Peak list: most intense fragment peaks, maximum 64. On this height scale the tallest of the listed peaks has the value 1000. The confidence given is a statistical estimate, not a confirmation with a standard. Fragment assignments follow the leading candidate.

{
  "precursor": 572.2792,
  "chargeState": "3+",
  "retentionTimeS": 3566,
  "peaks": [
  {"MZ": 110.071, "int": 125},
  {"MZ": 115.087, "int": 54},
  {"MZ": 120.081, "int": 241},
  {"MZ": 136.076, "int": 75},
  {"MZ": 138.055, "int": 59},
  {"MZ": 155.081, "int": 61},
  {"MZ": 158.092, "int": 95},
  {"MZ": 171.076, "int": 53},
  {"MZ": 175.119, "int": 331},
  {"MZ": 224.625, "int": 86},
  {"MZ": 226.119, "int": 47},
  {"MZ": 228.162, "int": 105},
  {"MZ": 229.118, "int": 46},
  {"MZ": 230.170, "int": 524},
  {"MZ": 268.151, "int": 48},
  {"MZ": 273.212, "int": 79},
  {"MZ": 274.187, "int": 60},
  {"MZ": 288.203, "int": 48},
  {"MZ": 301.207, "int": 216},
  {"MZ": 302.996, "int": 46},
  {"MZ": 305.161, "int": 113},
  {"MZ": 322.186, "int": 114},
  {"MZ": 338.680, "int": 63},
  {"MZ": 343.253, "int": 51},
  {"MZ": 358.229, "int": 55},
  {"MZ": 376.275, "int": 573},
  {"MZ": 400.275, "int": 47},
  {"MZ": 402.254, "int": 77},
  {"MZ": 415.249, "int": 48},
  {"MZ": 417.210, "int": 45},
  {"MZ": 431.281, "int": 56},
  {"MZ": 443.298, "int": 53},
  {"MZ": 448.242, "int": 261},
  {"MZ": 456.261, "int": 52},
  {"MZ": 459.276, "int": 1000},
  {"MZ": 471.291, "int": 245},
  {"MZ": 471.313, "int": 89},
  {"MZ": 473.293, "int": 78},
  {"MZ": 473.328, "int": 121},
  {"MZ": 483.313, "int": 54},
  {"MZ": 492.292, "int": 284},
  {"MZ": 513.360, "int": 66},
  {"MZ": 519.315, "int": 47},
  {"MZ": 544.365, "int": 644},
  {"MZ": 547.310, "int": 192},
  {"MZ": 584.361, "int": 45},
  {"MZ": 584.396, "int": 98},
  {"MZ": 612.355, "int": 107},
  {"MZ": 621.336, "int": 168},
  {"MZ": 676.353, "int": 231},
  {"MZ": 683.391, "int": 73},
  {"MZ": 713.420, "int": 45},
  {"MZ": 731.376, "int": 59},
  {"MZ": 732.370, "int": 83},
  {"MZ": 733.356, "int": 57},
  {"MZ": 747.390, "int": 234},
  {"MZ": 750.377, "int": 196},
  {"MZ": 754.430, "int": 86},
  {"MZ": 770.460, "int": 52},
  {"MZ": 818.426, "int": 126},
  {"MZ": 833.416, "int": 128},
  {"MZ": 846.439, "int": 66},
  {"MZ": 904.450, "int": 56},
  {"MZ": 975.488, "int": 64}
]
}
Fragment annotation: 120.08 is immonium F; 158.09 is y1-17; 175.12 is y1; 230.17 is intact tag; 273.21 is a1; 301.21 is b1; 305.16 is y2-17; 322.19 is y2; 448.24 is b2; 483.31 is b3-64; 492.29 is y4; 519.32 is a3; 547.31 is b3; 612.36 is b4-64; 621.34 is y5; 676.35 is b4; 683.39 is b5-64; 732.37 is y6-18; 733.36 is y6-17; 747.39 is b5; 750.38 is y6; 754.43 is b6-64; 818.43 is b6; 833.42 is y7-64; 904.45 is y8-64; 975.49 is y9-64
Suggested sequence: [TMT6plex]-AM[Oxidation]VEAAM[Oxidation]EEGIFR [very high]
Modifications: a TMT 6/10/11-plex tag on the N-terminus, oxidation on M2 and oxidation on M7
Chemical formula: C70[13C]4H120N17[15N]O24S2
Precursor mass error: -6.5 ppm
Explained intensity: 47%
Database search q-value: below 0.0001
From protein: Voltage-dependent L-type calcium channel subunit alpha (CACNA1S, A0A9L0TDV1)
Precursor neutral mass: 1713.816 Da
Residues the ladder does not order: G10-I11

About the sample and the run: The material is from Equus caballus. Recorded for this sample: strain: Warmblood; material: gluteus medius muscle; mixed groups: myofibrillar myopathy and control horses in one TMT10 set; extract: RIPA buffer protein extract, tryptic peptides. Digestion protease: trypsin. Spectrometer: Q Exactive HF.